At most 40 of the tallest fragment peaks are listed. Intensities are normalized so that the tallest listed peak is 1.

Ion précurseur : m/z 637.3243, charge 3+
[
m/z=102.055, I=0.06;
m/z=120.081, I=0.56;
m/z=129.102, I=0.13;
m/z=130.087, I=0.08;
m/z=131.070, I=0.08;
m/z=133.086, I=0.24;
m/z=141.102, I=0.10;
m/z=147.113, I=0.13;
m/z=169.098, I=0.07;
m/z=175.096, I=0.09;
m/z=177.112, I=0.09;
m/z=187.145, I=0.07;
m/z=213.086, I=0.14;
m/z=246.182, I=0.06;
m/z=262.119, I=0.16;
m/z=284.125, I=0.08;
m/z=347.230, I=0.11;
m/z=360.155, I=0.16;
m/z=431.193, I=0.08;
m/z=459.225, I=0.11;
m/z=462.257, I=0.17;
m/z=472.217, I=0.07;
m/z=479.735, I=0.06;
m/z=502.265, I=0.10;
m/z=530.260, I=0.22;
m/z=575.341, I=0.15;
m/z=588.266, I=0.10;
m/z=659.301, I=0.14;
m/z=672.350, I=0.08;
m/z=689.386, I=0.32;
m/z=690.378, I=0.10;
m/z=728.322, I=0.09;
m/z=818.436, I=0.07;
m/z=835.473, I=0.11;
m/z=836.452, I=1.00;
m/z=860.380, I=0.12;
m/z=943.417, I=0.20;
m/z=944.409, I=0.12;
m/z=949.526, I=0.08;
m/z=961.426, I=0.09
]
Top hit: APDFVESNTIFNLN[Deamidated]TVK, firm
Modified residues: deamidation on N14
Calculated mass: 1908.9469 Da
Explained intensity: 82%
Bonds covered: 14 of 16
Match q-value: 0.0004
Observed mass: 1908.951 Da
Residues the ladder does not order: A1-P2, S7-N8
Fragment assignments: 836.452 -> y7 | 120.081 -> imm(F) | 689.386 -> y6 | 530.260 -> b5 | 943.417 -> b9-H2O | 462.257 -> y4 | 360.155 -> internal PDF | 262.119 -> internal FN | 575.341 -> y5 | 213.086 -> internal PD | 659.301 -> b6 | 147.113 -> y1 | 129.102 -> y1-H2O | 944.409 -> b9-NH3 | 860.380 -> b8 | 347.230 -> y3 | 459.225 -> internal PDFV | 588.266 -> internal PDFVE | 141.102 -> a2 | 502.265 -> a5 | 961.426 -> b9 | 728.322 -> b7-H2O | 431.193 -> b4 | 284.125 -> b3 | 130.087 -> y1-NH3 | 169.098 -> b2 | 818.436 -> y7-H2O | 246.182 -> y2 | 102.055 -> imm(E)

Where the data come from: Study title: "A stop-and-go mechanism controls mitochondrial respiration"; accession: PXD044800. The sample derives from Saccharomyces cerevisiae. Experimental condition: material: mitochondria. Protease used: trypsin. MS/MS acquired on Orbitrap Exploris 480.